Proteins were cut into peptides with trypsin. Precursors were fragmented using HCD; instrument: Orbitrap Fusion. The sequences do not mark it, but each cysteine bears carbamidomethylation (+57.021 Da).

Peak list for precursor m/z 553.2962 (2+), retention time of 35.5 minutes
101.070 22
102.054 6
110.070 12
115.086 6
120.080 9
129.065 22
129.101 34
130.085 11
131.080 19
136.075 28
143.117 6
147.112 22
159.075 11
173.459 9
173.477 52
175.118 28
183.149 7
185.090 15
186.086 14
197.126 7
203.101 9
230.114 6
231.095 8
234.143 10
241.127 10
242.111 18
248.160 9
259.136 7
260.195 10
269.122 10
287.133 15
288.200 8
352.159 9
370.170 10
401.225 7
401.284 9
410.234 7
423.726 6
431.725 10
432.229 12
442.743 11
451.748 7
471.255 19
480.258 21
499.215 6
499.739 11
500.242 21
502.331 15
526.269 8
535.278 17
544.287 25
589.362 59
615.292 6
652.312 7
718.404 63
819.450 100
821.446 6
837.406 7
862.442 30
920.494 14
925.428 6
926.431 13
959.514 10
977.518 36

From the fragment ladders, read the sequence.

The precursor at m/z 553.2962, charge 2+, has a neutral mass of 1104.578 Da.

Here is the y series, read from the C-terminus and starting from water plus a proton (19.018):
y1 175.118: +156.100 = R
y2 288.200: +113.082 = L/I
y3 401.284: +113.084 = L/I
y4 502.331: +101.047 = T
y5 589.362: +87.031 = S
y6 718.404: +129.042 = E
y7 819.450: +101.046 = T
y8 920.494: +101.044 = T
y9 977.518: +57.024 = G
From the final y ion to the full peptide (MH+): 128.07 = a gap, perhaps Q, or A + G

Reading from the N-terminal end, the b series starts at a proton (1.007):
b ion 129.065: +128.058 = a gap, perhaps Q, or A + G
b ion 186.086: +57.021 = G
b ion 287.133: +101.047 = T

Combined: [128.058]GTTESTLLR. These steps give only the mass of each gap. I and L are not distinguished.

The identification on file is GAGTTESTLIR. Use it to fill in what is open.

128.058 = GA (calculated 128.059)
Total: 1104.578 Da calculated, 1104.578 Da from the precursor.

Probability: 99%
Marked peaks: 819.450 -> y7, 718.404 -> y6, 589.362 -> y5, 977.518 -> y9, 175.118 -> y1, 544.287 -> prec-18^2, 129.065 -> b2, 101.070 -> a2, 480.258 -> y9-18^2, 131.080 -> int GT-28, 502.331 -> y4, 287.133 -> b4, 185.090 -> int TT-18, 920.494 -> y8, 186.086 -> b3, 159.075 -> int GT, 269.122 -> b4-18, 370.170 -> b5-18, 959.514 -> y9-18, 203.101 -> int TT, 401.284 -> y3, 231.095 -> int TE, 288.200 -> y2, 259.136 -> a4, 401.225 -> y7-18^2, 451.748 -> y8-18^2, 102.054 -> immonium E, 499.215 -> b6-18